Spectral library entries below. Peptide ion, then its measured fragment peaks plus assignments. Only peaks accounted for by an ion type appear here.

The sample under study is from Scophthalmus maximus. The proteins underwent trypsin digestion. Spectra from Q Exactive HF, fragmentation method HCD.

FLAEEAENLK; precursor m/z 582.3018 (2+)
(120.081 100%) "immonium F"
(233.165 92%) "a2+"
(903.442 68%) "y8+"
(261.160 34%) "b2+"
(832.406 17%) "y7+"
(703.361 13%) "y6+"
(574.319 12%) "y5+"
(147.113 8%) "y1+"
(129.102 7%) "y1-H2O+"
(201.087 6%) "AE internal"
(408.196 6%) "y7-NH3++"
(1017.530 6%) "y9+ isotope"
(1016.531 5%) "y9+"
(685.349 4%) "y6-H2O+"
(374.240 4%) "y3+"
(486.255 4%) "y4-NH3+"
How sure: near certain

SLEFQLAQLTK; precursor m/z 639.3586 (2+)
(173.129 100%) "a2+"
(201.124 62%) "b2+"
(120.081 61%) "immonium F"
(1077.592 39%) "y9+"
(948.554 36%) "y8+"
(129.102 32%) "y1-H2O+"
(673.425 28%) "y6+"
(330.167 27%) "b3+"
(147.113 26%) "y1+"
(560.340 25%) "y5+"
(215.139 25%) "LT internal"
(801.486 22%) "y7+"
(243.134 16%) "LE internal"
(248.160 13%) "y2+"
(130.086 12%) "y1-NH3+"
(489.298 12%) "y4+"
(784.455 11%) "y7-NH3+"
(157.133 8%) "LA-CO internal"
(361.244 8%) "y3+"
(185.127 7%) "LA internal"
(242.149 7%) "QL internal"
(1060.572 6%) "y9-NH3+"
(276.134 6%) "FQ internal"
(313.185 6%) "QLA internal"
(197.128 5%) "LT-H2O internal"
(187.144 5%) "LT-CO internal"
How sure: near certain

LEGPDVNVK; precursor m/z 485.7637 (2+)
(728.394 100%) "y7+"
(215.139 81%) "a2+"
(243.134 37%) "b2+"
(857.434 26%) "y8+"
(129.102 22%) "y1-H2O+"
(147.113 19%) "y1+"
(360.225 14%) "y3+"
(671.371 13%) "y6+"
(574.319 10%) "y5+"
(839.425 10%) "y8-H2O+"
(336.189 8%) "y6++"
(459.292 8%) "y4+"
(246.181 7%) "y2+"
(130.086 7%) "y1-NH3+"
(300.156 5%) "b3+"
(364.702 5%) "y7++"
(214.119 4%) "VN internal"
(270.110 4%) "GPD internal"
(186.124 4%) "VN-CO internal"
(155.081 4%) "GP internal"
(127.086 3%) "GP-CO internal"
How sure: near certain